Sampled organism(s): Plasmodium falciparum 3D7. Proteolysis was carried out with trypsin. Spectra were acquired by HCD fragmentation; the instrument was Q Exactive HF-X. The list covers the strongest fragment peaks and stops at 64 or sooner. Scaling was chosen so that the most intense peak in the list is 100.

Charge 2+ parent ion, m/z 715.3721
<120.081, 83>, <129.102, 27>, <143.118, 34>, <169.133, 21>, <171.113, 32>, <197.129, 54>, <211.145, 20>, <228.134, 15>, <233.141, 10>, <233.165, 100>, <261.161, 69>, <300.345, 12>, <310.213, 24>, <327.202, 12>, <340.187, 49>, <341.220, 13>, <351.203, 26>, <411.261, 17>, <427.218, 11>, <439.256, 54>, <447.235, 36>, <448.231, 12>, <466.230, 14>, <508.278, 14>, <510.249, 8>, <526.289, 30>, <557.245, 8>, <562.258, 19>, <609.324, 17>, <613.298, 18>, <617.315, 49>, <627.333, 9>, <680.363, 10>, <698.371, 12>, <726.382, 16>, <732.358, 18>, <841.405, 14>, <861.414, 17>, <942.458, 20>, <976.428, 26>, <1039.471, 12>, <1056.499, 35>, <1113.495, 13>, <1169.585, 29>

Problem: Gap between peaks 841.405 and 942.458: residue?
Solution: Between the peaks lies a gap of 101.053, matching threonine (T), for which the residue mass is 101.048.

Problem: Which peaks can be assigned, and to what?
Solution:
m/z 351.20: y3
m/z 466.23: y4
m/z 613.30: y5
m/z 726.38: y6
m/z 841.41: y7
m/z 942.46: y8
m/z 1056.50: y9
m/z 1169.59: y10
m/z 261.16: b2
m/z 129.10: y1-H2O
m/z 1039.47: y9-NH3
m/z 233.17: a2
m/z 120.08: Imm-F

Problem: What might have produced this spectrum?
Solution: LFLNTDIFDGFK, 0.99

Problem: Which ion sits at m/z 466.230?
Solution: It is y4 at m/z 466.230: the last 4 residues (DGFK), charge 1+.